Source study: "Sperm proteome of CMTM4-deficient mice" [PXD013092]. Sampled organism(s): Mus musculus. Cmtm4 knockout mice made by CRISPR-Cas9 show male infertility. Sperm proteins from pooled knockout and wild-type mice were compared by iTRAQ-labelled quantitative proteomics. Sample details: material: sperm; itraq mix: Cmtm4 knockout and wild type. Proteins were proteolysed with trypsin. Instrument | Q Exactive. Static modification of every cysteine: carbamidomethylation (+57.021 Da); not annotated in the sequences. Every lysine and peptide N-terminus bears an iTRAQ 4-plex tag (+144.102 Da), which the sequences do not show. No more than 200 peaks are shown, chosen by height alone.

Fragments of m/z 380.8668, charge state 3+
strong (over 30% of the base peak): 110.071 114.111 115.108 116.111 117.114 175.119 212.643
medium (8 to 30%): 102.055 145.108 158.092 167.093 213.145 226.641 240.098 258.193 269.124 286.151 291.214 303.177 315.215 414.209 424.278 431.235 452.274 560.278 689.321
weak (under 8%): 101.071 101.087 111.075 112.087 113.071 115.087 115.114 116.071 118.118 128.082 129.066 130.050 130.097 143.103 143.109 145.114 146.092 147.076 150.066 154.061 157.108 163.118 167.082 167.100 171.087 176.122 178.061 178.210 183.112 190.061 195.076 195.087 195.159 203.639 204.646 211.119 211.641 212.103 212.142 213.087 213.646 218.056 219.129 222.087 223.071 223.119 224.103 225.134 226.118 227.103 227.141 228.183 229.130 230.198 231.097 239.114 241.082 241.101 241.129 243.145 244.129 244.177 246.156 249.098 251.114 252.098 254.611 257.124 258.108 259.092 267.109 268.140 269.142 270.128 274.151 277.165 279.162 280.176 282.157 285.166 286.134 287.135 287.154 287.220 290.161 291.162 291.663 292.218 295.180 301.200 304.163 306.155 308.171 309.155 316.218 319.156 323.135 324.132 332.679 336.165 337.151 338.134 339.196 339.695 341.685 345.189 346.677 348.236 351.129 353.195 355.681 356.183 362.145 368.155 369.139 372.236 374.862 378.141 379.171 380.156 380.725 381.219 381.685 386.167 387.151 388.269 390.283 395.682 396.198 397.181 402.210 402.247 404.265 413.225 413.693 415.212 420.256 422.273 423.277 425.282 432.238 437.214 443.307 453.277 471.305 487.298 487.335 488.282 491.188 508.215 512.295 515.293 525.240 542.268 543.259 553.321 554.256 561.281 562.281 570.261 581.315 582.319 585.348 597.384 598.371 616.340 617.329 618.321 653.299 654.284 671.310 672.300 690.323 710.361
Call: LGHEEQQR, 99%
Mods: only the fixed ones; Formula: C44[13C]3H77N16[15N]O16; Theoretical neutral mass: 1139.5805 Da; Intensity explained: 64%; Backbone bonds with an ion: 7 of 7; From protein: Reticulocalbin-2 (Rcn2, Q8BP92); Residues: 60-67; Measured neutral mass: 1139.579 Da; Order not fixed by the main ion series: none
Fragment ions:
- y1, 175.119
- y2, 303.177
- y3, 431.235
- y4, 560.278
- y5, 689.321
- y6++, 413.693
- b1, 258.193
- b2, 315.215
- b3, 452.274
- b3++, 226.641
- b4, 581.315
- b4++, 291.162
- b5, 710.361
- b5++, 355.681
- y1-H2O, 157.108
- y1-NH3, 158.092
- y2-H2O, 285.166
- y2-NH3, 286.151
- y3-H2O, 413.225
- y3-NH3, 414.209
- y4-H2O, 542.268
- y5-H2O, 671.310
- y5-NH3, 672.300
- b4-H2O++, 282.157
- b5-H2O++, 346.677
- a1, 230.198
- a2, 287.220
- a3, 424.278
- a4, 553.321
- precursor-H2O+++, 374.862
- GH-CO internal, 167.093
- GH internal, 195.087
- QQ-CO internal, 229.130
- EE-CO internal, 231.097
- HE-CO internal, 239.114
- EQ-H2O internal, 240.098
- EE-H2O internal, 241.082
- HE-H2O internal, 249.098
- QQ internal, 257.124
- EQ internal, 258.108
- EE internal, 259.092
- HE internal, 267.109
- GHE internal, 324.132
- EQQ-H2O internal, 368.155
- EEQ-H2O internal, 369.139
- EQQ internal, 386.167
- EEQ internal, 387.151
- imm(Q), 101.071
- imm(E), 102.055
- imm(H), 110.071
- imm(R-NH3), 112.087
- intact tag, 145.108
- reporter ion, 114.111
- reporter ion, 115.108
- reporter ion, 115.114
- reporter ion, 116.111
- reporter ion, 117.114
- imm(H) isotope, 111.075
- reporter ion isotope, 118.118
- y1 isotope, 176.122
- b3++ isotope, 227.141
- EQ-H2O internal isotope, 241.101
- y2-NH3 isotope, 287.154
- b4++ isotope, 291.663
- b2 isotope, 316.218
- b5++ isotope, 356.183
- y3-NH3 isotope, 415.212
- a3 isotope, 425.282
- y3 isotope, 432.238
- b3 isotope, 453.277
- y4 isotope, 561.281
- y4 2nd isotope, 562.281
- b4 isotope, 582.319
- y5 isotope, 690.323